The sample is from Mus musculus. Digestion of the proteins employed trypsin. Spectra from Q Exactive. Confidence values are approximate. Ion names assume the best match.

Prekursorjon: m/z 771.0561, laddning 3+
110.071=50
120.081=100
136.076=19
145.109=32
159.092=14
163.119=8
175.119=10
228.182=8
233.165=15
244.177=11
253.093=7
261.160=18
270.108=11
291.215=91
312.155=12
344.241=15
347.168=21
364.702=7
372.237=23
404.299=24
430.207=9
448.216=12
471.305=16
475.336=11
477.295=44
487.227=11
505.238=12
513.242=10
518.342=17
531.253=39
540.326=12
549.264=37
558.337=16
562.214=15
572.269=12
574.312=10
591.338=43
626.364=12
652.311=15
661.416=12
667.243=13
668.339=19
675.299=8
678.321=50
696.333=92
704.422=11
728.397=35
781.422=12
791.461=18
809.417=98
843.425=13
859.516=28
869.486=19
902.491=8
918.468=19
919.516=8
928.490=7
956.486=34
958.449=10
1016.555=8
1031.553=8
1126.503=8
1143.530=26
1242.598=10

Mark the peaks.
120.081 → imm(F)
809.417 → b6+
696.333 → b5+
291.215 → y1+
678.321 → b5-H2O+
110.071 → imm(H)
477.295 → y2+
591.338 → y3+
531.253 → b4-H2O+
549.264 → b4+
728.397 → y4+
956.486 → b7+
145.109 → intact tag
1143.530 → y8+
347.168 → b2+
668.339 → a5+
261.160 → FL internal
233.165 → FL-CO internal
159.092 → imm(W)
843.425 → y5+
781.422 → a6+
448.216 → b3+
572.269 → y8++
574.312 → y3-NH3+
1242.598 → y9+
958.449 → y6+
430.207 → b3-H2O+
1126.503 → y8-NH3+
364.702 → y4++
928.490 → a7+
253.093 → DH internal

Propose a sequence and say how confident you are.
(itraq4)-SDTTFLFLVGQDDHNWK(itraq4) (prob. 99%)